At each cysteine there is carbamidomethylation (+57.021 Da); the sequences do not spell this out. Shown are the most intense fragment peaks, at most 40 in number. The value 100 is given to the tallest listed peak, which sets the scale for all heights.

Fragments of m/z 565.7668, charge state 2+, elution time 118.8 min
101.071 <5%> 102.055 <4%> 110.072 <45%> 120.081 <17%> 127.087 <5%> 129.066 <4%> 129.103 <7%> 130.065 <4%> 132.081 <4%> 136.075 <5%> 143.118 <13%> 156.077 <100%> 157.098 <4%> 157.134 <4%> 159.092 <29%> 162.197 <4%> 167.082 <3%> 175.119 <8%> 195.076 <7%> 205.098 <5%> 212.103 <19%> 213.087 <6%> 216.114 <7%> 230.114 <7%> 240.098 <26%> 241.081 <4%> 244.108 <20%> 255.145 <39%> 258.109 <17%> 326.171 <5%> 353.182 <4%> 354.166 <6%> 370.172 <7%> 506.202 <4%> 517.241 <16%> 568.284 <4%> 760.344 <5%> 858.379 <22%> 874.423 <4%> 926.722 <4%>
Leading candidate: QEIGWFDVH 0.99
Chemical formula: C53H71N13O15 | Bond coverage: 6 of 8 | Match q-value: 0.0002 | Observed mass: 1129.519 Da | Specificity: one end was not made by the enzyme | Residues the ladder does not order: Q1-E2, G4-W5
Identified fragments:
101.071 <5%>[a1] 102.055 <4%>[immonium E] 110.072 <45%>[immonium H] 120.081 <17%>[immonium F] 127.087 <5%>[?] 129.066 <4%>[?] 129.103 <7%>[?] 130.065 <4%>[?] 132.081 <4%>[?] 136.075 <5%>[?] 143.118 <13%>[?] 156.077 <100%>[y1] 157.098 <4%>[?] 157.134 <4%>[?] 159.092 <29%>[immonium W] 162.197 <4%>[?] 167.082 <3%>[?] 175.119 <8%>[?] 195.076 <7%>[?] 205.098 <5%>[?] 212.103 <19%>[?] 213.087 <6%>[?] 216.114 <7%>[int. GW-CO] 230.114 <7%>[a2] 240.098 <26%>[b2-H2O] 241.081 <4%>[b2-NH3] 244.108 <20%>[int. GW] 255.145 <39%>[y2] 258.109 <17%>[b2] 326.171 <5%>[?] 353.182 <4%>[b3-H2O] 354.166 <6%>[b3-NH3] 370.172 <7%>[y3] 506.202 <4%>[int. GWFD] 517.241 <16%>[y4] 568.284 <4%>[?] 760.344 <5%>[y6] 858.379 <22%>[b7-H2O] 874.423 <4%>[?] 926.722 <4%>[?]

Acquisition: In terms of species, the sample is from Homo sapiens. Sample conditions: material: brain microvessels; extract: tryptic peptides (FASP). The digest was prepared with trypsin. These are HCD spectra acquired on Q Exactive HF.